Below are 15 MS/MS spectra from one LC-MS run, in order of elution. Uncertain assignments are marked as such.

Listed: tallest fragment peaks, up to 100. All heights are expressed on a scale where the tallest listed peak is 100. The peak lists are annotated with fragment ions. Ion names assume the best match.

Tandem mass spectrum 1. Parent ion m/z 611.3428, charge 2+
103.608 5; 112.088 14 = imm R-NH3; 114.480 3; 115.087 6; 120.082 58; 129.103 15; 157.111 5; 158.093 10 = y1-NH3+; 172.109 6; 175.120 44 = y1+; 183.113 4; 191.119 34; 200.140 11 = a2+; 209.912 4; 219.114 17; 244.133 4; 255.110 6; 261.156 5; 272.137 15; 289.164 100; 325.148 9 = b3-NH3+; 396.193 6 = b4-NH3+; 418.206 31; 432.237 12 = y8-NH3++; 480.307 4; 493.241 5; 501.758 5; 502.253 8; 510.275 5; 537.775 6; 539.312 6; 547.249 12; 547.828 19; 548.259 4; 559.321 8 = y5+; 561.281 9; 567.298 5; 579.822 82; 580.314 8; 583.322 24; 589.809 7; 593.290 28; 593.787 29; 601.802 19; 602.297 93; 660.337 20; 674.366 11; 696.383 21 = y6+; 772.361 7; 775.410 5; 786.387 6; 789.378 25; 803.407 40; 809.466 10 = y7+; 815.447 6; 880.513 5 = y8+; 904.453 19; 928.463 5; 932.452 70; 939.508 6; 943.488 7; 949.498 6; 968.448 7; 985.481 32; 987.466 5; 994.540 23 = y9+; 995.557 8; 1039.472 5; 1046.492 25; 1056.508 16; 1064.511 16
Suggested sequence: QVNAIHEGVVR
Posterior probability: 90%
Chemical formula: C52H88N18O16 | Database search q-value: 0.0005 | Protein match: Methyltransferase (DEACI_1356, A0A8S0W2U9) | Protein's organism: Acididesulfobacillus acetoxydans

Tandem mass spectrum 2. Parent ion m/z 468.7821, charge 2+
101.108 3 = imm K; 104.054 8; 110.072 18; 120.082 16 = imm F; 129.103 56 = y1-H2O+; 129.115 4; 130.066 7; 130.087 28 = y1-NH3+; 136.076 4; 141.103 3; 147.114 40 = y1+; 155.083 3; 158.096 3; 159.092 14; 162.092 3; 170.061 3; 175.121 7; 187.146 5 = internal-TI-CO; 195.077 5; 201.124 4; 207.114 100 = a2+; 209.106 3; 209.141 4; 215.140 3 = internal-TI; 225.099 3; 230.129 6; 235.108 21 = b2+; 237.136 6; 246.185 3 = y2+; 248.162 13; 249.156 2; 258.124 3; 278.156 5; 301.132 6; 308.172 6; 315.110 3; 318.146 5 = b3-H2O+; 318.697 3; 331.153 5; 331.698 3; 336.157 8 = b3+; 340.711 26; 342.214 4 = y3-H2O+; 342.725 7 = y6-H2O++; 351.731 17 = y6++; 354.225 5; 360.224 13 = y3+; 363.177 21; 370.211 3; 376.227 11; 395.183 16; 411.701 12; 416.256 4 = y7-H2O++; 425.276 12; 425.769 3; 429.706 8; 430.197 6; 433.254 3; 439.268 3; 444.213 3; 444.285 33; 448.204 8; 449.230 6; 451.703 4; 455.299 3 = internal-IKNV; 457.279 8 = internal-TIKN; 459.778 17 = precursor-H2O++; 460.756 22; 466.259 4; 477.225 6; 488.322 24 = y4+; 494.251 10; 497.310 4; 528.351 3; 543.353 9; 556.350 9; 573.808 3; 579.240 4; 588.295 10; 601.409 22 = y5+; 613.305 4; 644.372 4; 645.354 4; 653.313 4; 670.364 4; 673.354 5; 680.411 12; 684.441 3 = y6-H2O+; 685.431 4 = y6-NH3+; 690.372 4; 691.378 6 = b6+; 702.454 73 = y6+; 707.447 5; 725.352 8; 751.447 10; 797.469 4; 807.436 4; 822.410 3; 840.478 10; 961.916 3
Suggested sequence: SFTIKNVK
Posterior probability: 99%
Chemical formula: C43H73N11O12 | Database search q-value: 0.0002 | Protein match: Flotillin, C-terminal domain protein (DEACI_0823, A0A8S0WWC2) | Protein's organism: Acididesulfobacillus acetoxydans
Likely also present: WAHVPVTK (2+), giving y2+ 248.16, b2+ 258.12, b3+ 395.18, y4+ 444.29, b4+ 494.25, y5+ 543.35, y6+ 680.41, b6+ 690.37, y7+ 751.45

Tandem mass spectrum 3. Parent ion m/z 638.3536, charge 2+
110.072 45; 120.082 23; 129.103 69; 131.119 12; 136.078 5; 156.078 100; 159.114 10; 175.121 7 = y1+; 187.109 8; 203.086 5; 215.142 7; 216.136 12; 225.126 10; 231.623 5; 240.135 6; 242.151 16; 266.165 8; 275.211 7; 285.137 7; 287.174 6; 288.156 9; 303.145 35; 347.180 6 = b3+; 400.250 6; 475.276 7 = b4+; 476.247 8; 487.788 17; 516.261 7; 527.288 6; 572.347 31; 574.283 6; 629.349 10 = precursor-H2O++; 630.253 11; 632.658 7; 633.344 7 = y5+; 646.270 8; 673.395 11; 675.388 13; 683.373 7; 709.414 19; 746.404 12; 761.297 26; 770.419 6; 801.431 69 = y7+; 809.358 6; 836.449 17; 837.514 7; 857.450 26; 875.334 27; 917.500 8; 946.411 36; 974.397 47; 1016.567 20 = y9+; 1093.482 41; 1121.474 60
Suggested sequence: KMSKPAMDVLR
Posterior probability: 90%
Chemical formula: C54H98N16O15S2 | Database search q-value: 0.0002 | Protein match: RNA polymerase sigma factor 54 interaction domain protein (DEACI_0791, A0A8S0X6T4) | Protein's organism: Acididesulfobacillus acetoxydans

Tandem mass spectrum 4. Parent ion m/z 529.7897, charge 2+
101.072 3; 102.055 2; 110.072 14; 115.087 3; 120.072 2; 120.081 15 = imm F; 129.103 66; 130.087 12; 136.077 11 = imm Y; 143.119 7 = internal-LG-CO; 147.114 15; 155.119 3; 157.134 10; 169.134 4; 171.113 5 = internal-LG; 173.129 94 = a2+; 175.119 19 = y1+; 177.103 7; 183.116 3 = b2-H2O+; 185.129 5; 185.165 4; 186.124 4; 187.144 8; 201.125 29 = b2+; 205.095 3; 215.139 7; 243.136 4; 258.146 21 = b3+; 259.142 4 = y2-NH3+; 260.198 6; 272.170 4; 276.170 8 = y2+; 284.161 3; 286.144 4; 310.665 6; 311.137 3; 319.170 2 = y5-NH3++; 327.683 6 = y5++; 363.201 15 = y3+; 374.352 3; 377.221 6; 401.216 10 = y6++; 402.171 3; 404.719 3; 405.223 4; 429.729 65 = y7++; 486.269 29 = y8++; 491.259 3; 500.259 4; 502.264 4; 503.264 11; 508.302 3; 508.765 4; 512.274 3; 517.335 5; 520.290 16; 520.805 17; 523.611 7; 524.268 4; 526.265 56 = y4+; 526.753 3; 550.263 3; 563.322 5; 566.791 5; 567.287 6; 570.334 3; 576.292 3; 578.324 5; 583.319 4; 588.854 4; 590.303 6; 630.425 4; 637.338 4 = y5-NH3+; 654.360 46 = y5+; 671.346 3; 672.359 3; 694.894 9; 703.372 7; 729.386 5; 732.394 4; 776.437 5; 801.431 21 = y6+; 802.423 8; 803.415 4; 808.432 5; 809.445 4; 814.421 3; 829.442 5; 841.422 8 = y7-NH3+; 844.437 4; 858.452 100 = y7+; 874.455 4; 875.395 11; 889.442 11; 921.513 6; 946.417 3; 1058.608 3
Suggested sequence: SLGFKYSTR
Posterior probability: 99%
Chemical formula: C48H75N13O14 | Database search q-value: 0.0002 | Protein match: DNA-directed RNA polymerase subunit beta' (rpoC, A0A8S0WLQ8) | Protein's organism: Acididesulfobacillus acetoxydans

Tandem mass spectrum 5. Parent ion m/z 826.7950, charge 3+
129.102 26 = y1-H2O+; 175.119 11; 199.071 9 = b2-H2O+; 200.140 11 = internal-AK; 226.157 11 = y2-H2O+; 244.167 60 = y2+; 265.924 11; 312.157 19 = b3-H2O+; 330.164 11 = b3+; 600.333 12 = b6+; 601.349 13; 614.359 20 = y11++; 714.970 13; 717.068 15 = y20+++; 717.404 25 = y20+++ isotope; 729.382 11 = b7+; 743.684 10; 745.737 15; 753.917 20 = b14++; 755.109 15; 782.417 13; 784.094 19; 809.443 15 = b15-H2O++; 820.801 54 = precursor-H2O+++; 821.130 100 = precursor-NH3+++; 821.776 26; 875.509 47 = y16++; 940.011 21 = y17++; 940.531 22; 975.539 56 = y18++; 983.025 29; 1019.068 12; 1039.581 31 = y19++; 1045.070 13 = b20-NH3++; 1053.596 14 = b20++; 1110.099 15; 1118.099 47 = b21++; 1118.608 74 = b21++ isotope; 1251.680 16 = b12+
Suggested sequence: ESIAKAEPKPAEVRESIAKAEPK
Posterior probability: 90%
Chemical formula: C108H184N30O36 | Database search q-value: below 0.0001 | Protein match: Beta-defensin antibiotic antimicrobial defensin beta signal defensin bd-32 defb-32 (DEACI_2519, A0A8S0W8J0) | Protein's organism: Acididesulfobacillus acetoxydans

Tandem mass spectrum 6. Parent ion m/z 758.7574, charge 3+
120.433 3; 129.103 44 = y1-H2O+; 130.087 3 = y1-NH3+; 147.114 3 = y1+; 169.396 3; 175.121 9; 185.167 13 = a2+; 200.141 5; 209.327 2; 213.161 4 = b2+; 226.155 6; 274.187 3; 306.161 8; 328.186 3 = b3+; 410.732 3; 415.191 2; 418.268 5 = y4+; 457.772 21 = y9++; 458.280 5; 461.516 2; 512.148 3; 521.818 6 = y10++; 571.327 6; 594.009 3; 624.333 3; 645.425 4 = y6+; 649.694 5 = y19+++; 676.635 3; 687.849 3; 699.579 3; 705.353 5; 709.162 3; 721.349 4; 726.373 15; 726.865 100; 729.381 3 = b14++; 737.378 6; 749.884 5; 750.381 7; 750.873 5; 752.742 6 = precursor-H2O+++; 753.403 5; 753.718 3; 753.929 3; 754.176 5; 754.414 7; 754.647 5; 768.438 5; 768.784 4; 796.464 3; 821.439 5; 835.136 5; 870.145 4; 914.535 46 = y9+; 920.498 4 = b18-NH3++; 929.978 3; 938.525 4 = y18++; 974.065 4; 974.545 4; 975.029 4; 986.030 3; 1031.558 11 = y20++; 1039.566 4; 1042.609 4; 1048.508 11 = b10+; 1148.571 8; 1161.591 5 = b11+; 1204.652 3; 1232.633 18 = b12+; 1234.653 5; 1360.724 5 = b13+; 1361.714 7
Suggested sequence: VLDAGYRTGDLAKPGDKVLGTK
Posterior probability: 99%
Chemical formula: C100H168N28O32 | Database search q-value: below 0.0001 | Protein match: 3-isopropylmalate dehydrogenase (leuB, A0A8S0W8A3) | Protein's organism: Acididesulfobacillus acetoxydans

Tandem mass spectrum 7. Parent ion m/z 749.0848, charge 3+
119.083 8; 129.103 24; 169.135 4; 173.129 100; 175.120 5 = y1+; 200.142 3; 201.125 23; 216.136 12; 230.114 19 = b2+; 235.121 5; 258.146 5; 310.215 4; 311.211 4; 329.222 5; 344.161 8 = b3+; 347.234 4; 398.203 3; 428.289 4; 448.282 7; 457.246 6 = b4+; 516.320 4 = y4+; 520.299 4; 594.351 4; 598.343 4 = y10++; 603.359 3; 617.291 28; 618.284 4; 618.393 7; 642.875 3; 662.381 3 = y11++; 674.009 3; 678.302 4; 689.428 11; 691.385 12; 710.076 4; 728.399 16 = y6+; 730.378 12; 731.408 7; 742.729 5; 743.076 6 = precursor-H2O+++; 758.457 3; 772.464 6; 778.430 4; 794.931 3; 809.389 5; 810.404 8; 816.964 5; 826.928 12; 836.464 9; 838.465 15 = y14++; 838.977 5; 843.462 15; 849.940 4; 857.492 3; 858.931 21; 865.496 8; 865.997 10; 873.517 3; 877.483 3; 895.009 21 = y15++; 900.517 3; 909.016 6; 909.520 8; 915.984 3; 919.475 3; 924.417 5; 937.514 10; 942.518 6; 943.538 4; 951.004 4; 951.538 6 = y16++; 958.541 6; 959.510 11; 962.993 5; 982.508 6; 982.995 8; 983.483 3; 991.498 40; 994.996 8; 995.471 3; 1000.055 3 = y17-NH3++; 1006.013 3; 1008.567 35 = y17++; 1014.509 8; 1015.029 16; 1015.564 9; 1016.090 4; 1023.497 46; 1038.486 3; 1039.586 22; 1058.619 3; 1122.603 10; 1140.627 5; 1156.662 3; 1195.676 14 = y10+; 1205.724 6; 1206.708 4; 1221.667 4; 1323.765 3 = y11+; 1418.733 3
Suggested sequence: TQNIINTHKPEKLPDEVLR
Posterior probability: 99%
Chemical formula: C98H165N29O31 | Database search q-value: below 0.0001 | Protein match: Trimethylamine methyltransferase MttB (DEACI_1266, A0A8S0VWA2) | Protein's organism: Acididesulfobacillus acetoxydans
Likely also present: SLGSANPHNM[Oxidation]VNATM[Oxidation]AGLTSLK (3+), giving b2+ 201.13, b3+ 258.15, y4+ 448.28, y7+ 689.43, y8+ 836.46, y9+ 937.51, y12+ 1221.67

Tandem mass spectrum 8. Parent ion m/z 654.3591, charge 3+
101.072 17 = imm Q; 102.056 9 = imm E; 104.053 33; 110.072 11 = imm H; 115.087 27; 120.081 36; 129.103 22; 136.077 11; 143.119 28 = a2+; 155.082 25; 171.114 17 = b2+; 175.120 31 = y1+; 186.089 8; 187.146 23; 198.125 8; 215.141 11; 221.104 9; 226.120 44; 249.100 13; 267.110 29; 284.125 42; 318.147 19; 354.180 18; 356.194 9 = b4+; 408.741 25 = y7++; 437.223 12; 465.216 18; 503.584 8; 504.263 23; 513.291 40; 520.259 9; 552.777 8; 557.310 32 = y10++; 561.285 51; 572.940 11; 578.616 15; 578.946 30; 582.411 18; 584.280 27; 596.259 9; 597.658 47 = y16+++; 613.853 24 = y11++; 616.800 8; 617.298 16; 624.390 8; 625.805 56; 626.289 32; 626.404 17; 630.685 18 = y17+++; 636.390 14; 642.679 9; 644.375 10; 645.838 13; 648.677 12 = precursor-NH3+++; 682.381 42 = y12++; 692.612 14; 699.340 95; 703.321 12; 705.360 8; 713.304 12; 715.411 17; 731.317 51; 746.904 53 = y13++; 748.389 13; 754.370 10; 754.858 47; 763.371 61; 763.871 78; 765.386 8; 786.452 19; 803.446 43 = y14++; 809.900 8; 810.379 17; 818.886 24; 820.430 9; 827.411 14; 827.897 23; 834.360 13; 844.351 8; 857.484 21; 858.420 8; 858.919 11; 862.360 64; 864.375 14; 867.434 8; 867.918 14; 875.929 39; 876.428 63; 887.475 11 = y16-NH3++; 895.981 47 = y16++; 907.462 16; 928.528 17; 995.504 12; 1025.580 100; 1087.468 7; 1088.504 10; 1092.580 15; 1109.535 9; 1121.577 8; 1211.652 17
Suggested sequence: AVGQIEHLPAEARTELAR
Posterior probability: 90%
Chemical formula: C84H141N27O27 | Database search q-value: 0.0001 | Protein match: Isoprenyl transferase (DEACI_1765, A0A8S0X6I5) | Protein's organism: Acididesulfobacillus acetoxydans

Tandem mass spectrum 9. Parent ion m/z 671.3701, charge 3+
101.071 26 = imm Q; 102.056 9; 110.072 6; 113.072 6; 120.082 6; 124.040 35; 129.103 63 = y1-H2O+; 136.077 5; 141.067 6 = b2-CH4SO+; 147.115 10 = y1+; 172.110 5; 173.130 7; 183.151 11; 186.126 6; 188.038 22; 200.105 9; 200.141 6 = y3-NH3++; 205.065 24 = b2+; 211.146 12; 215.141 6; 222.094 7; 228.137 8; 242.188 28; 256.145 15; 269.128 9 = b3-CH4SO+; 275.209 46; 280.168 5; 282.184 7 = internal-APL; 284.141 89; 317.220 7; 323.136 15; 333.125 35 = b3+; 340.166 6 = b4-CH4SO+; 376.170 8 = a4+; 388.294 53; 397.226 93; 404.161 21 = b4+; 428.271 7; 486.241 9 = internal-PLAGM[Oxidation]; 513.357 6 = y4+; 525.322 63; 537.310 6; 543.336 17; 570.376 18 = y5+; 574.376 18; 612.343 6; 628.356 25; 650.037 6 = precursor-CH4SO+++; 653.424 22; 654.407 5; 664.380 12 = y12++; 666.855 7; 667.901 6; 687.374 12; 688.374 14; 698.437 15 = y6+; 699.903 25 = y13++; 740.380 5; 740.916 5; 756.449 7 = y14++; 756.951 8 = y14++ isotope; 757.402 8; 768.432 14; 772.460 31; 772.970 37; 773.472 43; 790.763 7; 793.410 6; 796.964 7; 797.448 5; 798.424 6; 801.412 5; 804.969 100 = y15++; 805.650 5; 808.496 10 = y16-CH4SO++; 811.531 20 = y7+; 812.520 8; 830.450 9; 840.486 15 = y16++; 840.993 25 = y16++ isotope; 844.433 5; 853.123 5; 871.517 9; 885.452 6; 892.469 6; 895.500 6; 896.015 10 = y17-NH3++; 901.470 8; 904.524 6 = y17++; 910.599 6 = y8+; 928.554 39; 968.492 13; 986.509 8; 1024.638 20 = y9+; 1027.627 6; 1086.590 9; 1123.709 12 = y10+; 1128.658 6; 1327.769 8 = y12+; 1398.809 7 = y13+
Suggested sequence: GM[Oxidation]QAPLAGM[Oxidation]VNVLQGPIRK
Posterior probability: 99%
Chemical formula: C86H150N26O25S2 | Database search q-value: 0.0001 | Protein match: Large ribosomal subunit protein uL10 (rplJ, A0A8S0WWA0) | Protein's organism: Acididesulfobacillus acetoxydans
Likely also present: GKTQENVQTVGVGDIAVVAK (3+), giving b2+ 186.13, y3+ 317.22, y8+ 772.46, b8+ 885.45, y10+ 928.55, y11+ 1027.63

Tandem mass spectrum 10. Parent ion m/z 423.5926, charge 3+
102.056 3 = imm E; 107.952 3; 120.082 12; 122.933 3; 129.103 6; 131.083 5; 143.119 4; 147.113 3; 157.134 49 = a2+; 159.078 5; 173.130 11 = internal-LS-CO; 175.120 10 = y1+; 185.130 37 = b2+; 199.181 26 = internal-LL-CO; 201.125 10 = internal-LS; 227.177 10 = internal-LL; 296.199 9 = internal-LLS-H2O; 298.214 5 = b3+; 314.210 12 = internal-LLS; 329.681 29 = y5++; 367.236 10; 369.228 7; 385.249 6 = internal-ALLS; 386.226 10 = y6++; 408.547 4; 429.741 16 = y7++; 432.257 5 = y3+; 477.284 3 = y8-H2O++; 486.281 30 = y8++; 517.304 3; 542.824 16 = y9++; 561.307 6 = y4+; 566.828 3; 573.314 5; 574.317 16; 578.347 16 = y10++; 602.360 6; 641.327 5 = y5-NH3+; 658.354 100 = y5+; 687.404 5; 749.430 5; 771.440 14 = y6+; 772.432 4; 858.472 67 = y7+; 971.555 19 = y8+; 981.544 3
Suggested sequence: IALLSLPEKER
Posterior probability: 99%
Chemical formula: C57H101N15O17 | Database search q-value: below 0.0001 | Protein match: 2Fe-2S ferredoxin-type iron-sulfur binding domain protein (DEACI_1433, A0A8S0X4H8) | Protein's organism: Acididesulfobacillus acetoxydans

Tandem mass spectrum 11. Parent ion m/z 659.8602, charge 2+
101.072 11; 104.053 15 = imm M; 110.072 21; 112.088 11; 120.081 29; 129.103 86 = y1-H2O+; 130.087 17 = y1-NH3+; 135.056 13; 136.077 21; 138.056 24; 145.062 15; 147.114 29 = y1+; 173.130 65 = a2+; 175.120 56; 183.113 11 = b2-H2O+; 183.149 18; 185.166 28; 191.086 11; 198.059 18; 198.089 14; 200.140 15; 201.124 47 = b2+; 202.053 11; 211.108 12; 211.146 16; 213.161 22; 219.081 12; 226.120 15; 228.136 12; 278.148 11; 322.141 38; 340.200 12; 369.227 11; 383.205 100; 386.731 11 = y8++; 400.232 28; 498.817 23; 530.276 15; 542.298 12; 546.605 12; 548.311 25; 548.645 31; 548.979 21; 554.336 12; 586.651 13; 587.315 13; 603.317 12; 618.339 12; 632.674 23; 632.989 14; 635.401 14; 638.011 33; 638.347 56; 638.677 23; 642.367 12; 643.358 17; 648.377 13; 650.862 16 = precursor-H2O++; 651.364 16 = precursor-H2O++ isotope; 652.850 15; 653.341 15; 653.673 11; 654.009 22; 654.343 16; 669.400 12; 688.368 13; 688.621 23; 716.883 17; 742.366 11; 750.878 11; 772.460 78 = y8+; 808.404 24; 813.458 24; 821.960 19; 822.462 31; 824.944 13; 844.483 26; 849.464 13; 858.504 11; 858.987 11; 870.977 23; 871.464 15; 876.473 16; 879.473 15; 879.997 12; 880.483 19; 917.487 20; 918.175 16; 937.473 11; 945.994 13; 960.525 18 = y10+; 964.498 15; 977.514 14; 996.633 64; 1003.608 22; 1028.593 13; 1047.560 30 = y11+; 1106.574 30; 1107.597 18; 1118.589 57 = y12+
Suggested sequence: SIASGMPLSAVTGK
Posterior probability: 90%
Chemical formula: C56H99N15O19S | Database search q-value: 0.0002 | Protein match: 4-aminobutyrate aminotransferase (DEACI_1736, A0A8S0W9G4) | Protein's organism: Acididesulfobacillus acetoxydans

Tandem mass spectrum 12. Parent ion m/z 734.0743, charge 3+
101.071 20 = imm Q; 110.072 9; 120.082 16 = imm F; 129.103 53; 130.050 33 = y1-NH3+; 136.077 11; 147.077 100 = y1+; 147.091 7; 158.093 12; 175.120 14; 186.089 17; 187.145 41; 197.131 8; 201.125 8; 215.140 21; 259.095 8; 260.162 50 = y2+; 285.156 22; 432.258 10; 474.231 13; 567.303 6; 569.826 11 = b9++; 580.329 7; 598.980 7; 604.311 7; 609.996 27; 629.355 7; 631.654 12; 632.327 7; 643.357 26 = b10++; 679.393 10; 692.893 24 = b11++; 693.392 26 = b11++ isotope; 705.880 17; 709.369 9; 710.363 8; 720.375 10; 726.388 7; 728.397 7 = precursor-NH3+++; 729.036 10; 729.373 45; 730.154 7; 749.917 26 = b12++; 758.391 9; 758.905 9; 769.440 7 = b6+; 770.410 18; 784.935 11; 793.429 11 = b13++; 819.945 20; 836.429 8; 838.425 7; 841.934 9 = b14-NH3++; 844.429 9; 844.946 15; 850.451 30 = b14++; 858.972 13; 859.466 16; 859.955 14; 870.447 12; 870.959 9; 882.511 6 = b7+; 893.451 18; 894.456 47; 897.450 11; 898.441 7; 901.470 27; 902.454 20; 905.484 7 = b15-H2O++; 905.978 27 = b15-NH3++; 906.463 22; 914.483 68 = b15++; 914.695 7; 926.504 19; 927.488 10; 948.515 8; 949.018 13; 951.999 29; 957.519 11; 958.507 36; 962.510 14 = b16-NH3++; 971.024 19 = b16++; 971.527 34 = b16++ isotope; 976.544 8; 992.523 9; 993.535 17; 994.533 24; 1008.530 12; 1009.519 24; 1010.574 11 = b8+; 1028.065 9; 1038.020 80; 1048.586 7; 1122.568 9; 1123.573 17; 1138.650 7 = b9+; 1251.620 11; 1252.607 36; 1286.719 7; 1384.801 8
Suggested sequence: KQQIRDIQQFVNSNQIIQ
Posterior probability: 99%
Chemical formula: C95H158N30O30 | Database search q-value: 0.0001 | Protein match: Ferritin-related protein (DEACI_0530, A0A8S0W232) | Protein's organism: Acididesulfobacillus acetoxydans
Likely also present: TLEEVGQEFGVTR (2+), giving y1+ 175.12, b2+ 215.14, y4+ 432.26, y7+ 836.43, y8+ 893.45, y9+ 992.52

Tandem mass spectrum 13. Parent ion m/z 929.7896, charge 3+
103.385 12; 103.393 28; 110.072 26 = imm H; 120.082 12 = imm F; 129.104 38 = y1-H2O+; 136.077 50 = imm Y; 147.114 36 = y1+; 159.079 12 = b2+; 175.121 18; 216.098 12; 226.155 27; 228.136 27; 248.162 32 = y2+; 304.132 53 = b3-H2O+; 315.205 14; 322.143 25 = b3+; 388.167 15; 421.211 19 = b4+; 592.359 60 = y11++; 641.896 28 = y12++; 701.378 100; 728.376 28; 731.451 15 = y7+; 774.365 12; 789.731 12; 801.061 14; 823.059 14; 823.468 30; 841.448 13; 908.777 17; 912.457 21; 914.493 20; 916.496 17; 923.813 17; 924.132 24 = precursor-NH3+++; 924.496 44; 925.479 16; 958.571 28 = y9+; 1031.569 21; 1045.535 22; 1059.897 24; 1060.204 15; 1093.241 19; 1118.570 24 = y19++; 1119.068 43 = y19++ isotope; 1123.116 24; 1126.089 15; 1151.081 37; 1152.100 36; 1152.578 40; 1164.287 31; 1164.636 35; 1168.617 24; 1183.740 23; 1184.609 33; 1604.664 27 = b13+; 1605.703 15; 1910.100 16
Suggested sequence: GTYVMM[Oxidation]FDHYEDVPKNIAEGIITK
Posterior probability: 80%
Other candidates: GTYVM[Oxidation]MFDHYEDVPKNIAEGIITK (10%)
Too few site-determining ions to place the modification firmly.
Protein match: Elongation factor G (fusA, A0A8S0W1Y7) | Protein's organism: Acididesulfobacillus acetoxydans

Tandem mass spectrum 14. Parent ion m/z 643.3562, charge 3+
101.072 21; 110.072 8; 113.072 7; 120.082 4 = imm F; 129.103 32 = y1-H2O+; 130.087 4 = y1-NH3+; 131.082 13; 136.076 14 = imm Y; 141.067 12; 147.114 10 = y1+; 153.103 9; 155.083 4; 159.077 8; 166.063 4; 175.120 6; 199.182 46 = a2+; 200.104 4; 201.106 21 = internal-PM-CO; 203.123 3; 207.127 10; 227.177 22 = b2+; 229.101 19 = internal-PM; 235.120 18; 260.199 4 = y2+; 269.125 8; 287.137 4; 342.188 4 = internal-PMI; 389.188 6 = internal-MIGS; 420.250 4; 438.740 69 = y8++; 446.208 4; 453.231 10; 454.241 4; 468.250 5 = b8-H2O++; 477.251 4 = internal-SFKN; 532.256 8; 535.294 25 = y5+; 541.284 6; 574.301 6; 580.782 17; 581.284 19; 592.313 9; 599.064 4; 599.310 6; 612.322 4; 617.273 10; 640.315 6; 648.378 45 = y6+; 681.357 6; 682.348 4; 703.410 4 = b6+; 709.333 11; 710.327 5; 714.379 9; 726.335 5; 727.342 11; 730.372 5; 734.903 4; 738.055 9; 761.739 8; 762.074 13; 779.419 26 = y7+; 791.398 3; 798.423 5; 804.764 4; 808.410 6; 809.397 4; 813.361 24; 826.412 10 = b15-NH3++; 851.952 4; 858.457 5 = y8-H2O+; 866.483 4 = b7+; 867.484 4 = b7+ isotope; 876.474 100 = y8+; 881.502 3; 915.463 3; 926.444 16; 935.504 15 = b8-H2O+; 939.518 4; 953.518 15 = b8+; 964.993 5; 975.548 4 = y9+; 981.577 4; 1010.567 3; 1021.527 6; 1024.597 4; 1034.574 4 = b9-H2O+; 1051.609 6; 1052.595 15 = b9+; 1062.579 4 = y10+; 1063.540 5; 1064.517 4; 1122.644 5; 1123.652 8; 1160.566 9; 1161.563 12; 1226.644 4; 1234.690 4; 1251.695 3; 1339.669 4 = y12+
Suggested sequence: IISFKNYSVPMIGSMIK
Posterior probability: 99%
Chemical formula: C89H146N20O23S2 | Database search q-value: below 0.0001 | Protein match: CoB--CoM heterodisulfide reductase 1 iron-sulfur subunit A (DEACI_0457, A0A8S0W1S7) | Protein's organism: Acididesulfobacillus acetoxydans
Likely also present: GTQAAVLVDRFHIPHISTGDMFR (4+), giving b2+ 159.08, y1+ 175.12, b3+ 287.14, y3+ 453.23, y7+ 813.36, y8+ 926.44, y10+ 1160.57

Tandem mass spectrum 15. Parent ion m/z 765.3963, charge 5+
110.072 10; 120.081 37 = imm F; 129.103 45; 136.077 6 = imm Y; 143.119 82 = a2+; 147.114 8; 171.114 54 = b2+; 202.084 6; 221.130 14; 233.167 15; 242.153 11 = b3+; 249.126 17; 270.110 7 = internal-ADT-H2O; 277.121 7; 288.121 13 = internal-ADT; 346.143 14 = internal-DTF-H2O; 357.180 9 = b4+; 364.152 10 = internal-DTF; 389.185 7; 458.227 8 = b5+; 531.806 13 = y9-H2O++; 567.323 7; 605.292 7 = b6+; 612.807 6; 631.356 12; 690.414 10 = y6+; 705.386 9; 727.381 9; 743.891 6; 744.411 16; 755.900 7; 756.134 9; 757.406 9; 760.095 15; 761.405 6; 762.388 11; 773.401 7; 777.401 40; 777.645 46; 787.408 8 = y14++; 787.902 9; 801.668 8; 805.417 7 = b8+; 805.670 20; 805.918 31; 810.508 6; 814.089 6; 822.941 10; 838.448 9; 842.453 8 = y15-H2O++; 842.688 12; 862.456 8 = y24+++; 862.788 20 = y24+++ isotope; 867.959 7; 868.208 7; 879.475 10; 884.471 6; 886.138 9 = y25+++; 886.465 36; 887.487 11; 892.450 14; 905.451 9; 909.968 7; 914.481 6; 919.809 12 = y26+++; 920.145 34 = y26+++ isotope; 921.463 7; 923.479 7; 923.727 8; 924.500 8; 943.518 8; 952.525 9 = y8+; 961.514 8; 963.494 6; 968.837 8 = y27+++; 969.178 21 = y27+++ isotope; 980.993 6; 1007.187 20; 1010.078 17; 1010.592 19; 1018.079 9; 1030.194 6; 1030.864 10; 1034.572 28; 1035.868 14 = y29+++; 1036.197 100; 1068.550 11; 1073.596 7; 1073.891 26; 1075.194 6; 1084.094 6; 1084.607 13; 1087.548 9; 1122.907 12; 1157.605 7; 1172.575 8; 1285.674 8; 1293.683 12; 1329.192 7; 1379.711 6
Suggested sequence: GLADTFISNFTAGGGKIVDQEKYASGDKDFTSILTR
Posterior probability: 90%
Chemical formula: C169H264N44O57 | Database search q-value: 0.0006 | Protein match: Extracellular ligand-binding receptor (DEACI_0435, A0A8S0XAH4) | Protein's organism: Acididesulfobacillus acetoxydans

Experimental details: In terms of species, the sample is from Acididesulfobacillus acetoxydans. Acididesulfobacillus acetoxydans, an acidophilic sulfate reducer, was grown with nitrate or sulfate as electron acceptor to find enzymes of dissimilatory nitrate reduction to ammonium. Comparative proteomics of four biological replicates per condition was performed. Recorded for this sample: strain: DSM 29876; material: cells; medium: anoxic basal medium with glycerol and yeast extract; time: mid-exponential phase; treatment: sulfate as electron acceptor (20 mM sulfate). The digestion used trypsin. Instrument and fragmentation method: Orbitrap Exploris 480, HCD.